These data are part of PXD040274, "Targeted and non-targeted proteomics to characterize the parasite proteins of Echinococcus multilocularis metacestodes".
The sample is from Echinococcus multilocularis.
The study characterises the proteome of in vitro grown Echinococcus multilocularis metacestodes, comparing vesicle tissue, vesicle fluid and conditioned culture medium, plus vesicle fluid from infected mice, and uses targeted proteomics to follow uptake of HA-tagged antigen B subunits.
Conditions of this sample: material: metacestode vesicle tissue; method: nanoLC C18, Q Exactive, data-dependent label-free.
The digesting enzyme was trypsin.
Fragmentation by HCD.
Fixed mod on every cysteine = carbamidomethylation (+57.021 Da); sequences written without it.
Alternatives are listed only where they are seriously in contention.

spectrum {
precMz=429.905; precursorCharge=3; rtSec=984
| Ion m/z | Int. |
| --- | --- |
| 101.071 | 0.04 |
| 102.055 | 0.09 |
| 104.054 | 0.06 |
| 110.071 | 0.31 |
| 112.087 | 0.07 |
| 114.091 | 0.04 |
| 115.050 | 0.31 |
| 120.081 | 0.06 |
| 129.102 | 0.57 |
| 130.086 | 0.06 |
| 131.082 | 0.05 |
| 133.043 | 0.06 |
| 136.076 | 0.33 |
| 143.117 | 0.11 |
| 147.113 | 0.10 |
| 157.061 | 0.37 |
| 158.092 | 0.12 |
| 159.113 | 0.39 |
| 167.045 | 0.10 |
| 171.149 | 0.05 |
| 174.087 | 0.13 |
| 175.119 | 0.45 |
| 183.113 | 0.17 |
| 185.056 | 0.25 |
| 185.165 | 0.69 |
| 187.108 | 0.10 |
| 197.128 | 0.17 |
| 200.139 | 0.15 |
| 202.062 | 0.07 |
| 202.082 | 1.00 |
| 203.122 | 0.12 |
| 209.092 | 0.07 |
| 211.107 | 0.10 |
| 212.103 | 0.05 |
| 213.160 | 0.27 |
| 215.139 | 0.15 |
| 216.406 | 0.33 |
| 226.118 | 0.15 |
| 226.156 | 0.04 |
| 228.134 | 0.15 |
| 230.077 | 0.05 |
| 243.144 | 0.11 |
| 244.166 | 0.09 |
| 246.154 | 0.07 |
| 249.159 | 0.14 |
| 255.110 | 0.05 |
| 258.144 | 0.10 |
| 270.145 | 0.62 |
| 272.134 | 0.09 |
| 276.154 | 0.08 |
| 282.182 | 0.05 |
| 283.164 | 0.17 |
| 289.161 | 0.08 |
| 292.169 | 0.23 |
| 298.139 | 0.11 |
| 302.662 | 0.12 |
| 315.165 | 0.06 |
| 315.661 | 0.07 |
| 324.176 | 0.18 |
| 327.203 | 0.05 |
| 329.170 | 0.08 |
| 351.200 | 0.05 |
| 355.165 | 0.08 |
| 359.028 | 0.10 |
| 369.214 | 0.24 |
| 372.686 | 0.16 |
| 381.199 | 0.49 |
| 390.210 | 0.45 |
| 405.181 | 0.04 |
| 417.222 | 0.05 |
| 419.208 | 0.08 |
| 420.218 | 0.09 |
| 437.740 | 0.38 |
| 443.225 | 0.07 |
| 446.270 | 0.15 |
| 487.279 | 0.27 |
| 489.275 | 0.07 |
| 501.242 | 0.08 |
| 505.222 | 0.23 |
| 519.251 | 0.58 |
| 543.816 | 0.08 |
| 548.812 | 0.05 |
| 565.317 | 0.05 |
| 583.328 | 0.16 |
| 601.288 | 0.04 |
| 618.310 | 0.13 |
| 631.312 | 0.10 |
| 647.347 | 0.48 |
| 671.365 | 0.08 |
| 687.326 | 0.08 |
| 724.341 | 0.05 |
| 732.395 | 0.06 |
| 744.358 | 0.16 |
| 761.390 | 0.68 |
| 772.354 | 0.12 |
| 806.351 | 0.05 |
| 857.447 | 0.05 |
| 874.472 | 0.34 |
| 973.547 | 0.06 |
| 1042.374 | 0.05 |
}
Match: SNIVINKETNR (prob. 99%)
Calculated monoisotopic mass: 1286.6943 Da
Explained intensity: 41%
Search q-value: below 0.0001
Measured neutral mass: 1286.693 Da
Residues whose order the peaks leave open: S1-N2
What each peak is:
  175.119 y1
  289.161 y2
  390.210 y3
  519.251 y4
  647.347 y5
  324.176 y5²⁺
  761.390 y6
  381.199 y6²⁺
  874.472 y7
  437.740 y7²⁺
  973.547 y8
  487.279 y8²⁺
  543.816 y9²⁺
  202.082 b2
  315.165 b3
  158.092 y1-NH3
  272.134 y2-NH3
  501.242 y4-H2O
  315.661 y5-NH3²⁺
  744.358 y6-NH3
  372.686 y6-NH3²⁺
  857.447 y7-NH3
  185.056 b2-NH3
  298.139 b3-NH3
  174.087 a2
  327.203 int(NIV)
  102.055 imm E
  112.087 imm R-NH3